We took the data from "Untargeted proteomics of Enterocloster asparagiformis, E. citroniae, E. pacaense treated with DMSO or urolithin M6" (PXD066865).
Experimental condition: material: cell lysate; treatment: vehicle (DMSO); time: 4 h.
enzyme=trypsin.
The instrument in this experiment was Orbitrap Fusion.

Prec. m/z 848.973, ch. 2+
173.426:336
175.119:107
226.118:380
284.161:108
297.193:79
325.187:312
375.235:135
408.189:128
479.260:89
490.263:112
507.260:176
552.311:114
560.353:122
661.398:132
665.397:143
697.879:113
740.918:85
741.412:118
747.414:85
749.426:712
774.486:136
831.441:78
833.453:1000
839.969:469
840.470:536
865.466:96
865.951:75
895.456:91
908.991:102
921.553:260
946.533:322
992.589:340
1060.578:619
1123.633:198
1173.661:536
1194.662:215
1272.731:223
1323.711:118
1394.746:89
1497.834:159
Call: QAPQVLNLPFVDSIR (prob. 0.99)
Modifications: none | Molecular formula: C77H125N21O22 | Monoisotopic mass: 1695.9308 Da | Share of listed intensity explained: 68% | Backbone bonds with an ion: 9 of 14 | Protein match: Phosphoribosylaminoimidazolecarboxamide formyltransferase (WMQ36_25980, A0ABV1DDF9) | Residues: 269-283 | Organism: Enterocloster hominis | Precursor neutral mass: 1695.931 Da | Order not shown by the fragments: Q1-A2, P3-Q4, P9-V11, S13-I14
Assigned peaks: y1 = 175.119; int(PQ) = 226.118; int(PQV) = 325.187; y3 = 375.235; b4-NH3 = 408.189; y4 = 490.263; b5-NH3 = 507.260; int(PQVLN) = 552.311; int(PQVLNL) = 665.397; y13-NH3^2+ = 740.918; y13^2+ = 749.426; y7 = 833.453; precursor-H2O^2+ = 839.969; precursor-H2O^2+ isotope = 840.470; y8 = 946.533; y9 = 1060.578; y10 = 1173.661; y11 = 1272.731; y13 = 1497.834
Looks chimeric with: TTVAEAMAFLTGVTKR, 2+, precursor 848.46. Ions: y5 = 560.353; y6 = 661.398; y7 = 774.486; y8 = 921.553; y9 = 992.589; y10 = 1123.633; y11 = 1194.662; y12 = 1323.711; y13 = 1394.746